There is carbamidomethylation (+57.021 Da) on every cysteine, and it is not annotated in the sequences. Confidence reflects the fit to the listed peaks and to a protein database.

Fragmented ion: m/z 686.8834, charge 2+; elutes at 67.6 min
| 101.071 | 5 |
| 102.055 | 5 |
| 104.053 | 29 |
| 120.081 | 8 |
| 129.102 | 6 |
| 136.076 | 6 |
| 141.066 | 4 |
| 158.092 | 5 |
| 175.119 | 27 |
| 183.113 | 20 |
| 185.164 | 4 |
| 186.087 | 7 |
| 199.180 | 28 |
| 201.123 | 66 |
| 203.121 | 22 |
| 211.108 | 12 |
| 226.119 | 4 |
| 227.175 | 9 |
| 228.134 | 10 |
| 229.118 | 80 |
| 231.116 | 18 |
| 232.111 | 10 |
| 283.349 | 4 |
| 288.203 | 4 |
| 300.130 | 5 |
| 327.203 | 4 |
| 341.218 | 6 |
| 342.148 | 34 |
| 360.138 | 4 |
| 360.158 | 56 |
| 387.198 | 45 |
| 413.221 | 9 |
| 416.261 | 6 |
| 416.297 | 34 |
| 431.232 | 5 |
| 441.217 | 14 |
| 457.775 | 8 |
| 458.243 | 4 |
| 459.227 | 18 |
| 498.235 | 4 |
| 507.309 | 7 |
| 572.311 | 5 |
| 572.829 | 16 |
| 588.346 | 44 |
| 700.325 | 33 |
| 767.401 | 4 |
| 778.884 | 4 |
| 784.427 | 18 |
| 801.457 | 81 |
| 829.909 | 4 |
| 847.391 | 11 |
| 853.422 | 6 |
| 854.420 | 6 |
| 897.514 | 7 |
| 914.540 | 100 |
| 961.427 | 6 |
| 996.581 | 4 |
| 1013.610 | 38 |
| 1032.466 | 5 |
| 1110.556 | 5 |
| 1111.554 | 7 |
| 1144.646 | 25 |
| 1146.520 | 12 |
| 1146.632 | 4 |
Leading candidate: EVMVINVGDKLR (prob. 99%)
Elemental formula: C59H105N17O18S
Error: -1.6 ppm
Backbone bonds with an ion: 8 of 11
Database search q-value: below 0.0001
Protein match: ATP synthase subunit gamma (atp5f1c, A0A8C4IM61)
Protein's organism: Dicentrarchus labrax
Order not shown by the fragments: E1-V2, N6-V7, G8-D9
Peak assignments:
| 101.071 | 5 | ?
| 102.055 | 5 | a1
| 104.053 | 29 | immonium M
| 120.081 | 8 | ?
| 129.102 | 6 | ?
| 136.076 | 6 | ?
| 141.066 | 4 | ?
| 158.092 | 5 | y1-NH3
| 175.119 | 27 | y1
| 183.113 | 20 | ?
| 185.164 | 4 | ?
| 186.087 | 7 | ?
| 199.180 | 28 | ?
| 201.123 | 66 | a2
| 203.121 | 22 | int VM-CO
| 211.108 | 12 | b2-H2O
| 226.119 | 4 | ?
| 227.175 | 9 | ?
| 228.134 | 10 | int IN
| 229.118 | 80 | b2
| 231.116 | 18 | int VM
| 232.111 | 10 | ?
| 283.349 | 4 | ?
| 288.203 | 4 | y2
| 300.130 | 5 | ?
| 327.203 | 4 | int VIN
| 341.218 | 6 | ?
| 342.148 | 34 | b3-H2O
| 360.138 | 4 | ?
| 360.158 | 56 | b3
| 387.198 | 45 | ?
| 413.221 | 9 | ?
| 416.261 | 6 | ?
| 416.297 | 34 | y3
| 431.232 | 5 | a4
| 441.217 | 14 | b4-H2O
| 457.775 | 8 | y8²⁺
| 458.243 | 4 | int MVIN
| 459.227 | 18 | b4
| 498.235 | 4 | ?
| 507.309 | 7 | y9²⁺
| 572.311 | 5 | b5
| 572.829 | 16 | y10²⁺
| 588.346 | 44 | y5
| 700.325 | 33 | ?
| 767.401 | 4 | ?
| 778.884 | 4 | ?
| 784.427 | 18 | y7-NH3
| 801.457 | 81 | y7
| 829.909 | 4 | ?
| 847.391 | 11 | ?
| 853.422 | 6 | ?
| 854.420 | 6 | ?
| 897.514 | 7 | y8-NH3
| 914.540 | 100 | y8
| 961.427 | 6 | ?
| 996.581 | 4 | y9-NH3
| 1013.610 | 38 | y9
| 1032.466 | 5 | ?
| 1110.556 | 5 | ?
| 1111.554 | 7 | ?
| 1144.646 | 25 | y10
| 1146.520 | 12 | ?
| 1146.632 | 4 | ?
Likely interfering peptide: LINANFPTDPDR (2+), giving b2 227.175, b3 341.218, y3 387.198, y6 700.325, y7 847.391, y10 1146.520

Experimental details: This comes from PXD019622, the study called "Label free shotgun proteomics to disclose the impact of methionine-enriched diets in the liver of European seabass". The sample was obtained from Dicentrarchus labrax. European seabass juveniles were fed plant-based diets with four dietary methionine levels (0.77%, 1%, 1.36% and 1.66% w/w; 1% is the reference diet) for 85 days in triplicate tanks. Liver proteomes of three fish per tank (nine per diet) were compared by label-free shotgun proteomics to assess the hepatic response to methionine supplementation. Sample details: material: liver; time: 85 days of feeding. The protease used was trypsin. The spectra were recorded on Q Exactive.